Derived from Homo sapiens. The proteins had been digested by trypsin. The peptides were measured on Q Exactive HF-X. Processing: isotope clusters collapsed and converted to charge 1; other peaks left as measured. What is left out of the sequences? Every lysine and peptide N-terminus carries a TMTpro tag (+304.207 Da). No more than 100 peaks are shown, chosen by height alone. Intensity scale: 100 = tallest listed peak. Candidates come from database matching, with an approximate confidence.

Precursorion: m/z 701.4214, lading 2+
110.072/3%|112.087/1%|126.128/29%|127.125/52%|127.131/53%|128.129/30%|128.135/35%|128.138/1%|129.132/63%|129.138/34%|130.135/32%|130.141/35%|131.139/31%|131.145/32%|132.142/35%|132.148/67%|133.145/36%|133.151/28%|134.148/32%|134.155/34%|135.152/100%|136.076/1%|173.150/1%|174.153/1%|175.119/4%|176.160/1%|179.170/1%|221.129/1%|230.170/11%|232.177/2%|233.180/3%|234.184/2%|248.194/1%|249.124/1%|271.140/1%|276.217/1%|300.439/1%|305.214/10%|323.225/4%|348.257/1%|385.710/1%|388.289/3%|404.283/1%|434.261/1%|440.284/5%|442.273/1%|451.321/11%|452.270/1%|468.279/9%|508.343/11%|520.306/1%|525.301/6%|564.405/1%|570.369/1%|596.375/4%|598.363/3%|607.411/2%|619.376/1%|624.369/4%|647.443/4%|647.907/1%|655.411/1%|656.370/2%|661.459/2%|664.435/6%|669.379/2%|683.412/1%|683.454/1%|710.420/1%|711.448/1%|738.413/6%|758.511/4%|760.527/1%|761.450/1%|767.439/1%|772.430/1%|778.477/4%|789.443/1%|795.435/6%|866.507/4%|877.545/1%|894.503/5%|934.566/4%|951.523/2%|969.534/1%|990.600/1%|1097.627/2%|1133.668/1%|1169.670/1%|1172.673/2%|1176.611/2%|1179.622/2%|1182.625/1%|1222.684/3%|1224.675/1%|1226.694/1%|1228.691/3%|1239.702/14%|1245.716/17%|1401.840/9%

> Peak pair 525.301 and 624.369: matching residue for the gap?
The separation is 99.068, consistent with valine (V) at residue mass 99.068.

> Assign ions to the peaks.
126.128 (tag reporter) | 127.125 (tag reporter) | 127.131 (tag reporter) | 128.129 (tag reporter) | 128.135 (tag reporter) | 128.138 (tag reporter) | 129.132 (tag reporter) | 129.138 (tag reporter) | 130.135 (tag reporter) | 130.141 (tag reporter) | 131.139 (tag reporter) | 131.145 (tag reporter) | 132.142 (tag reporter) | 132.148 (tag reporter) | 133.145 (tag reporter) | 133.151 (tag reporter) | 134.148 (tag reporter) | 134.155 (tag reporter) | 135.152 (tag reporter) | 136.076 (imm(Y)) | 271.140 (int GVN) | 305.214 (cleaved tag) | 440.284 (a1+) | 451.321 (y1+) | 468.279 (b1+) | 508.343 (y2+) | 525.301 (b2+) | 596.375 (a3+) | 607.411 (y3+) | 624.369 (b3+) | 664.435 (y4+) | 710.420 (a4+) | 738.413 (b4+) | 761.450 (y5-NH3+) | 767.439 (a5+) | 778.477 (y5+) | 795.435 (b5+) | 866.507 (a6+) | 877.545 (y6+) | 894.503 (b6+) | 934.566 (y7+) | 951.523 (b7+) | 1401.840 (p+)

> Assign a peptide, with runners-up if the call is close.
YGVNGVGK
Probability correct: 99%
Not ruled out: n/a

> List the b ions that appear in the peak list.
b1, b2, b3, b4, b5, b6 and b7.